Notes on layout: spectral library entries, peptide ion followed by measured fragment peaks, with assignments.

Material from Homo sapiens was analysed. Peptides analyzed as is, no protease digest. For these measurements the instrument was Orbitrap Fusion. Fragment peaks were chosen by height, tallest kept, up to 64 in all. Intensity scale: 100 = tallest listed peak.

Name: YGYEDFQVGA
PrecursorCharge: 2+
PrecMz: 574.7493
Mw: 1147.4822
msms:
- [84.0427, 6]
- [86.0962, 4]
- [90.0546, 12, "y1"]
- [101.0706, 7, "immonium Q"]
- [120.0806, 16, "immonium F"]
- [129.0657, 3, "y2-18"]
- [129.1020, 3, "int. VG-28"]
- [136.0756, 31, "immonium Y"]
- [147.0764, 50, "y2"]
- [157.0968, 6, "int. VG"]
- [173.4842, 4]
- [187.1441, 5]
- [193.0970, 7, "a2"]
- [200.1393, 2]
- [201.1228, 2]
- [215.1392, 2]
- [221.0925, 5, "b2"]
- [228.1346, 2, "y3-18"]
- [233.0920, 2]
- [235.1075, 3, "int. DF-28"]
- [245.0769, 2, "int. ED"]
- [246.1449, 17, "y3"]
- [263.1023, 2, "int. DF"]
- [276.1345, 6, "int. FQ"]
- [293.1133, 4, "int. YE"]
- [323.1390, 2]
- [350.1342, 2, "int. GYE"]
- [374.2035, 7, "y4"]
- [384.1556, 6, "b3"]
- [391.1619, 5, "int. DFQ"]
- [408.1404, 5, "int. YED"]
- [447.1518, 2]
- [465.1623, 4, "int. GYED"]
- [485.2028, 3, "a4"]
- [513.1987, 13, "b4"]
- [521.2720, 5, "y5"]
- [565.7440, 4, "precursor-18^2"]
- [594.2202, 3]
- [610.2134, 3, "b5-18"]
- [612.2312, 2]
- [619.2703, 2, "y6-17"]
- [628.2259, 23, "b5"]
- [636.2996, 2, "y6"]
- [729.2880, 3]
- [739.2599, 2]
- [740.2844, 2]
- [747.2994, 2, "a6"]
- [757.2821, 2, "b6-18"]
- [775.2946, 16, "b6"]
- [792.3196, 9]
- [839.3552, 2]
- [856.4166, 7]
- [875.3577, 2, "a7"]
- [885.3447, 5, "b7-18"]
- [886.3354, 6]
- [899.5573, 2]
- [903.3529, 75, "b7"]
- [915.4598, 7]
- [974.4262, 2, "a8"]
- [984.4114, 3, "b8-18"]
- [985.3972, 8, "b8-17"]
- [1002.4194, 100, "b8"]
- [1059.4402, 34, "b9"]
- [1148.5352, 18]
Conf.: 99%

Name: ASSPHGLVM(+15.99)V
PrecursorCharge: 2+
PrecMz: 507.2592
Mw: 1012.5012
msms:
- [84.0808, 1]
- [118.0862, 2, "y1"]
- [120.0807, 10]
- [129.1024, 3]
- [131.0816, 1, "a2"]
- [159.0765, 1, "b2"]
- [173.4782, 1]
- [180.1132, 1]
- [187.1081, 2]
- [201.1237, 3, "y2-64"]
- [203.1177, 1]
- [214.0866, 8]
- [231.1129, 1]
- [235.1192, 1]
- [265.1222, 5, "y2"]
- [295.1119, 1]
- [308.0741, 1]
- [342.1139, 1]
- [343.1979, 2]
- [394.2090, 3]
- [410.1391, 1]
- [414.6485, 1]
- [486.1019, 2]
- [498.6917, 1]
- [505.1902, 2]
- [537.2428, 1, "b6"]
- [604.2593, 2]
- [607.3572, 2, "y6-64"]
- [622.3302, 2, "a7"]
- [650.3265, 6, "b7"]
- [671.1985, 3]
- [674.3586, 1]
- [704.4086, 3, "y7-64"]
- [710.2084, 3]
- [719.2850, 8]
- [721.3992, 1, "a8"]
- [749.3938, 13, "b8"]
- [768.4062, 2, "y7"]
- [827.2837, 18]
- [832.4302, 2, "b9-64"]
- [855.4396, 4, "y8"]
- [866.3190, 4]
- [868.4357, 1, "a9"]
- [878.4206, 2, "b9-18"]
- [896.3092, 4]
- [896.4272, 18, "b9"]
- [949.3910, 4]
- [949.5103, 6]
- [977.4869, 2]
- [995.4994, 4]
- [1013.3906, 100]
- [1013.5081, 54, "precursor"]
Conf.: 99%

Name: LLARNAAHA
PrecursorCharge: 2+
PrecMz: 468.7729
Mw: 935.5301
msms:
- [84.0794, 4]
- [86.0960, 4, "immonium L/I"]
- [110.0710, 16, "immonium H"]
- [129.1016, 2]
- [136.0753, 2]
- [199.1805, 2, "a2"]
- [209.1036, 1, "y2-18"]
- [226.1548, 1]
- [227.1140, 3, "y2"]
- [454.3161, 1, "b4"]
- [568.3583, 2, "b5"]
- [611.3984, 3, "a6"]
- [639.3973, 2, "b6"]
- [682.4375, 9, "a7"]
- [710.3671, 1, "y7"]
- [710.4316, 17, "b7"]
- [819.4936, 2, "a8"]
- [823.4496, 1, "y8"]
- [847.4919, 5, "b8"]
- [865.5040, 1]
- [918.5209, 2]
- [936.5380, 100, "precursor"]
Conf.: 99%

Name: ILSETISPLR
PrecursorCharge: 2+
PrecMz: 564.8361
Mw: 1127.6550
msms:
- [86.0963, 20, "immonium L/I"]
- [118.0861, 7]
- [120.0807, 2]
- [136.0757, 11]
- [173.1284, 3]
- [175.1191, 2, "y1"]
- [199.1807, 12, "a2"]
- [201.1237, 2]
- [211.1555, 2]
- [217.0820, 2]
- [219.1340, 11]
- [227.1754, 8, "b2"]
- [300.1194, 1, "int. SET-18"]
- [314.2077, 1, "b3"]
- [318.1299, 2, "int. SET"]
- [368.2293, 3, "y3-17"]
- [370.2206, 2]
- [385.2562, 3, "y3"]
- [455.2614, 1, "y4-17"]
- [472.2879, 9, "y4"]
- [489.2937, 2]
- [517.2881, 2]
- [534.3114, 1]
- [544.3004, 1, "b5"]
- [585.3723, 6, "y5"]
- [615.2900, 3]
- [632.3162, 9]
- [657.3828, 2, "b6"]
- [675.3574, 4]
- [686.4200, 11, "y6"]
- [699.4154, 2]
- [730.3165, 4]
- [747.3421, 41]
- [801.4617, 2]
- [815.4622, 6, "y7"]
- [882.4109, 2]
- [884.4825, 5, "y8-18"]
- [897.5494, 1]
- [902.4939, 60, "y8"]
- [910.4050, 41]
- [913.4042, 2]
- [916.4878, 1]
- [965.4346, 3]
- [967.4303, 2]
- [983.4573, 5]
- [993.4424, 12]
- [1011.4553, 48]
- [1015.5781, 7, "y9"]
- [1092.5120, 5]
- [1110.5227, 23]
- [1110.6516, 9]
- [1128.6643, 100, "precursor"]
Conf.: 99%

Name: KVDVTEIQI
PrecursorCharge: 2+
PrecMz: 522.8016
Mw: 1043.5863
msms:
- [84.0443, 14, "immonium E-18"]
- [84.0807, 11, "immonium K-17"]
- [86.0961, 59, "immonium L/I"]
- [101.0706, 12, "immonium Q"]
- [102.0546, 2, "immonium E"]
- [110.0710, 6]
- [118.0861, 5]
- [120.0807, 20]
- [129.1022, 16]
- [132.1019, 23, "y1"]
- [157.0968, 3]
- [175.1075, 5]
- [189.1234, 4]
- [197.1285, 9]
- [219.1490, 15]
- [231.0975, 3, "int. TE"]
- [242.1501, 21, "y2-18"]
- [243.1338, 12, "y2-17"]
- [247.1442, 7]
- [253.0934, 3]
- [260.1606, 12, "y2"]
- [310.1151, 3]
- [343.1976, 5, "b3"]
- [366.1771, 5]
- [373.2447, 3, "y3"]
- [395.2041, 3]
- [414.2714, 3, "a4"]
- [423.1990, 4]
- [427.1820, 3]
- [442.2663, 10, "b4"]
- [445.1935, 4, "int. DVTE"]
- [495.2205, 3]
- [525.3034, 4, "b5-18"]
- [543.3138, 7, "b5"]
- [558.2767, 3]
- [570.2516, 3]
- [601.1112, 3]
- [603.3362, 4, "y5"]
- [610.2461, 3]
- [644.3611, 4, "a6"]
- [654.3463, 9, "b6-18"]
- [672.3563, 61, "b6"]
- [685.2778, 4]
- [756.2238, 6]
- [757.4437, 6, "a7"]
- [767.4294, 5, "b7-18"]
- [770.3828, 3]
- [774.3774, 3]
- [780.3513, 4]
- [785.4406, 72, "b7"]
- [798.3622, 35]
- [802.4664, 8]
- [841.3116, 4]
- [855.4363, 6]
- [869.3077, 5]
- [887.4617, 12]
- [895.4896, 4, "b8-18"]
- [913.4976, 100, "b8"]
- [926.4730, 10]
- [1026.3967, 4]
- [1026.5682, 8]
- [1043.4154, 9]
- [1044.5005, 88]
- [1044.5916, 56, "precursor"]
Conf.: 99%